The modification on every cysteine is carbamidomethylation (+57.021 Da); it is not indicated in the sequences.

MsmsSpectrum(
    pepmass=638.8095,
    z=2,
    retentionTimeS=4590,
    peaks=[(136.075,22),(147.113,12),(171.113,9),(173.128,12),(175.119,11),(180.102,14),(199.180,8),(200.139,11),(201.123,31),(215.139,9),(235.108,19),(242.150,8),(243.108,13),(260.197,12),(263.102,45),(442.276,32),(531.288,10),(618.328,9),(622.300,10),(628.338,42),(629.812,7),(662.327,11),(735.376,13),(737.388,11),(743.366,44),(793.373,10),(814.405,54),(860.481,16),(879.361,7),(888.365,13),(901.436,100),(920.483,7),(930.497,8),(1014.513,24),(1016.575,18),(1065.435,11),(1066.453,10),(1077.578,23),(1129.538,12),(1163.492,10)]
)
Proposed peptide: FDISADGEPLGR
Chance of being right: 0.99
Modified residues: none | Molecular formula: C55H85N15O20 | Calculated mass: 1275.6095 Da | Bonds covered: 8 of 11
Peak identities: [(171.113, "int LG"), (173.128, "int IS-CO"), (175.119, "y1"), (201.123, "int IS"), (235.108, "a2"), (263.102, "b2"), (442.276, "y4"), (628.338, "y6"), (629.812, "precursor-H2O^2"), (743.366, "y7"), (814.405, "y8"), (901.436, "y9"), (1014.513, "y10"), (1129.538, "y11")]

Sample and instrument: The biological source of the sample is Cricetulus griseus. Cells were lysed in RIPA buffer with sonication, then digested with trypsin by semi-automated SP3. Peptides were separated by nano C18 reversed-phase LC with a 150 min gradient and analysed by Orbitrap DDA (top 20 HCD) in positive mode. Recorded for this sample: strain: CHO-K1 (monoclonal antibody producing); material: cells; medium: SFM-II; treatment: temperature shift to 31 °C. Cleaved with trypsin. The fragmentation method was HCD, and the measurements were made on Orbitrap Eclipse.